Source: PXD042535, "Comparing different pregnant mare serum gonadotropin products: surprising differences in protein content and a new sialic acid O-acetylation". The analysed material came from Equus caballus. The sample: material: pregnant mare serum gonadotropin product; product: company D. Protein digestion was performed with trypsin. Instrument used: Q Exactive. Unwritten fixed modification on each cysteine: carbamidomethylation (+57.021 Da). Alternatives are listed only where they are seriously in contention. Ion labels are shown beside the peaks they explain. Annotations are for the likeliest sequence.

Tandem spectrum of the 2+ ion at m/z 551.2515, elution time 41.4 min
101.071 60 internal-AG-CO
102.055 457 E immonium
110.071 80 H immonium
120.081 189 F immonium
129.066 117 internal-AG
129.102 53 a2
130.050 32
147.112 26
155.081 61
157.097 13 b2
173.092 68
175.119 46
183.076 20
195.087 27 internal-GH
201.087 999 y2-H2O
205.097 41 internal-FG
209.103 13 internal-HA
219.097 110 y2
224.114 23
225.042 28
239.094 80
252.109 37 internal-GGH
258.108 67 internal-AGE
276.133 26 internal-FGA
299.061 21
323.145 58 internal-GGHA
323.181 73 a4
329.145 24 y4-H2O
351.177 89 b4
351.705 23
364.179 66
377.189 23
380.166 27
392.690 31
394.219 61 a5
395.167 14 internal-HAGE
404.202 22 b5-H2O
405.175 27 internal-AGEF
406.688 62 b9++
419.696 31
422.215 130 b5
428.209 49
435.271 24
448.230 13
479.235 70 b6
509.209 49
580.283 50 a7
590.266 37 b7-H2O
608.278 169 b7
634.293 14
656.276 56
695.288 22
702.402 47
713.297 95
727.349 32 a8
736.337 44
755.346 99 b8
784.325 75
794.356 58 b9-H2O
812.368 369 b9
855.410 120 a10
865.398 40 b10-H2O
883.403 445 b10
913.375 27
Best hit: VGGHAGEFGAEA
Conf.: firm
Not ruled out: none in contention
Molecular formula: C47H68N14O17 | Calculated monoisotopic mass: 1100.4887 Da | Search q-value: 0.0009 | Termini: one end was not made by the enzyme | Order not fixed by the main ion series: V1-G2, G3-H4, E11-A12